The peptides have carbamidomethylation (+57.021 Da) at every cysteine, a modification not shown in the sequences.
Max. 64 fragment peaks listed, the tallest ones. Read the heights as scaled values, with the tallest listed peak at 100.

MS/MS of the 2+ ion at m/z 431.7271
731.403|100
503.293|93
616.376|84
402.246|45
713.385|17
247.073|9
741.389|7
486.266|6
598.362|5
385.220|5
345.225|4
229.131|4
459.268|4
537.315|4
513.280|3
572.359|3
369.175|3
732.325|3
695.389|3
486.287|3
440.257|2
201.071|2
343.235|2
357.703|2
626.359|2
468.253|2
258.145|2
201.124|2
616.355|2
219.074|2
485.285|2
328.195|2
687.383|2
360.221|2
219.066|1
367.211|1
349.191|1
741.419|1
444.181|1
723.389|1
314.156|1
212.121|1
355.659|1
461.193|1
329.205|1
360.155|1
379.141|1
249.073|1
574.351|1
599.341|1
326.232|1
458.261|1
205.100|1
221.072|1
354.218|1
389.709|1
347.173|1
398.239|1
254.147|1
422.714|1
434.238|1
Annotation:
345.225,y3
402.246,y4
503.293,y5
616.376,y6
731.403,y7
247.073,b2
360.155,b3
229.131,y2-NH3
328.195,y3-NH3
385.220,y4-NH3
485.285,y5-H2O
486.266,y5-NH3
598.362,y6-H2O
713.385,y7-H2O
422.714,prec-H2O++
258.145,internal TGV
Possible peptides:
* MDLTGVAR, probability 99%
Chemical formula: C35H63N11O12S | Theoretical neutral mass: 861.4378 Da | Backbone bonds with an ion: 5 of 7 | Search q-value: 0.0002 | Protein: D-xylonolactone lactonase (xylC, Q9A9Z1) | Location: 129-136 | Organism: Caulobacter vibrioides | Neutral mass: 861.440 Da | Stretches of unproven order: V6-R8

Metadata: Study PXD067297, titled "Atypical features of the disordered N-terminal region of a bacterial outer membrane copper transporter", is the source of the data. The sample was obtained from Caulobacter vibrioides NA1000. Recorded for this sample: strain: NA1000; medium: PYE. Protease: trypsin. The mass spectrometer used for acquisition was timsTOF Pro.